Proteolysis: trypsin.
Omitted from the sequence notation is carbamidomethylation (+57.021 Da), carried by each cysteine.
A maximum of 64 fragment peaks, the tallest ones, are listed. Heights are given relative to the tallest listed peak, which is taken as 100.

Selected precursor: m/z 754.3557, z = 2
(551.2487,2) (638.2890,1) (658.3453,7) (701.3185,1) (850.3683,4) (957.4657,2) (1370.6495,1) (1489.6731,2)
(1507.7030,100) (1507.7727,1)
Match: HVGQESPDPVTDAR [probable]
Mods: none | Precursor mass error: -6.3 ppm | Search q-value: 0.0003 | Neutral mass: 1506.697 Da | Peptide ends: one end was not made by the enzyme
Annotation: prec (1507.7030), y6 (658.3453), b8 (850.3683), y9 (957.4657), b5 (551.2487), b6 (638.2890), y13 (1370.6495)